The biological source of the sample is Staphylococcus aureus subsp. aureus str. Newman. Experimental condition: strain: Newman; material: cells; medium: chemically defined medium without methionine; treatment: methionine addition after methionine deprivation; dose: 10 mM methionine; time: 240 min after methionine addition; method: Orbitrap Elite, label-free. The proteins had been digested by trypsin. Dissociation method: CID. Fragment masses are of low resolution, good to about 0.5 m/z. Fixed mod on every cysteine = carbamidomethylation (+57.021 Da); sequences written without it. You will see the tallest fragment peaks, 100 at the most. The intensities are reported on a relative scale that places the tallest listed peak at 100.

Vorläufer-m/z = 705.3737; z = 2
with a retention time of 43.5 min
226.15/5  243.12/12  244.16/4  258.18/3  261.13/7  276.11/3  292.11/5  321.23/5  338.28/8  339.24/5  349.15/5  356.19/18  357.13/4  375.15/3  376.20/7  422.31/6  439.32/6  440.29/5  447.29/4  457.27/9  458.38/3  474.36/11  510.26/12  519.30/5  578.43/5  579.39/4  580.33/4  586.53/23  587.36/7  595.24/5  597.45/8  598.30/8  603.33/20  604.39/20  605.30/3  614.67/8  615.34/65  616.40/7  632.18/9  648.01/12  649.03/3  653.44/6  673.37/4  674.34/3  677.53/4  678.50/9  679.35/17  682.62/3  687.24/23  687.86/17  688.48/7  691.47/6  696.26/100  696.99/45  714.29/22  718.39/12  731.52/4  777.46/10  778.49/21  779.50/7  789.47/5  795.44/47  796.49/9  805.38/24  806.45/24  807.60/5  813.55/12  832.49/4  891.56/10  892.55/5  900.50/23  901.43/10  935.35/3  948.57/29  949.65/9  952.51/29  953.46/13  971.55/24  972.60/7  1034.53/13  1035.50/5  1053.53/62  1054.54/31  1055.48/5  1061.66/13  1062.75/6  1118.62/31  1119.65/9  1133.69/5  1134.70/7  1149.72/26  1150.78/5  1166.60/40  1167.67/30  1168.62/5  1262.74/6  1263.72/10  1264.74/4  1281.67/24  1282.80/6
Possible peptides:
* KYFASVVPAADNK [99%]
PTMs: none
Monoisotopic mass: 1408.7351 Da
Precursor error: -1.6 ppm
Intensity explained: 43%
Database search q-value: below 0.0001
Neutral mass: 1408.733 Da
Stretches of unproven order: none
Peak assignments: 243.12 [y_2-18], 261.13 [y_2], 292.11 [b_2], 376.20 [y_3], 422.31 [b_3-17], 439.32 [b_3], 447.29 [y_4], 510.26 [b_4], 615.34 [y_6], 616.40 [y_6 isotope], 679.35 [b_6-17], 696.26 [parent-18(2+)], 714.29 [y_7], 777.46 [b_7-18], 778.49 [b_7-17], 779.50 [b_7-17 isotope], 795.44 [b_7], 796.49 [b_7 isotope], 813.55 [y_8], 892.55 [b_8], 900.50 [y_9], 901.43 [y_9 isotope], 971.55 [y_10], 972.60 [y_10 isotope], 1034.53 [b_10], 1035.50 [b_10 isotope], 1118.62 [y_11], 1119.65 [y_11 isotope], 1149.72 [b_11], 1150.78 [b_11 isotope], 1263.72 [b_12], 1281.67 [y_12], 1282.80 [y_12 isotope]